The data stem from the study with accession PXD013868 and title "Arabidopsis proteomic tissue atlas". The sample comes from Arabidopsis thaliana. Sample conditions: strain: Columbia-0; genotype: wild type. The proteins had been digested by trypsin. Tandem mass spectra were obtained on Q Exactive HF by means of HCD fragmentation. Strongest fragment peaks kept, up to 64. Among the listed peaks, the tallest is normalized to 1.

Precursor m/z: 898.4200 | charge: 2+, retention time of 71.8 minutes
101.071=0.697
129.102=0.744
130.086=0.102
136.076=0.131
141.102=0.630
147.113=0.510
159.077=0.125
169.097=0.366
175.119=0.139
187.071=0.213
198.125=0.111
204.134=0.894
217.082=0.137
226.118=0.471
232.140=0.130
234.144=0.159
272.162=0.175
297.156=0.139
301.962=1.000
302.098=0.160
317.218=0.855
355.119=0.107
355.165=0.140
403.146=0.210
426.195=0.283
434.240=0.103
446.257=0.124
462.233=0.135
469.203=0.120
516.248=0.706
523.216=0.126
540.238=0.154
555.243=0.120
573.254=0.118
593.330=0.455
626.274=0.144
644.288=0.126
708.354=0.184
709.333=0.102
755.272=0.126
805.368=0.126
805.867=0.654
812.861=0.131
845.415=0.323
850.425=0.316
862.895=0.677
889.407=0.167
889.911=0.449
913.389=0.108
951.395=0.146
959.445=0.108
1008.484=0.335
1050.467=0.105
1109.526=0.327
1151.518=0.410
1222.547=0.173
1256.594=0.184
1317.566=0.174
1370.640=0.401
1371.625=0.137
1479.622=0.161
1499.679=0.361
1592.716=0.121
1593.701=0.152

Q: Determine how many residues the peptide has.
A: 15 residues long.

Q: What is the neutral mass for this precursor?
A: Multiplying (m/z − 1.00728) by 2 gives a neutral mass of 1794.825 Da.

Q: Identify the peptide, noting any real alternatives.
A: APQENFTYHDFELGK 99%

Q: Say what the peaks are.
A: 147.113 = y1, 204.134 = y2, 317.218 = y3, 446.257 = y4, 593.330 = y5, 708.354 = y6, 845.415 = y7, 1008.484 = y8, 1109.526 = y9, 1256.594 = y10, 1370.640 = y11, 1499.679 = y12, 862.895 = y14++, 169.097 = b2, 297.156 = b3, 426.195 = b4, 540.238 = b5, 1479.622 = b12, 1592.716 = b13, 129.102 = y1-H2O, 130.086 = y1-NH3, 805.368 = y13-H2O++, 805.867 = y13-NH3++, 523.216 = b5-NH3, 141.102 = a2, 889.407 = precursor-H2O++, 889.911 = precursor-NH3++, 198.125 = internal PQ-CO, 226.118 = internal PQ, 469.203 = internal PQEN, 101.071 = imm(Q), 136.076 = imm(Y)

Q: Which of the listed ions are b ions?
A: b2, b3, b4, b5, b12 and b13.

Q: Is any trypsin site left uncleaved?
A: None.

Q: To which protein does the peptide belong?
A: 3-phosphoinositide-dependent protein kinase 2 (PDPK2, Q4V3C8), residues 35 to 49 (shared; other genes: 3).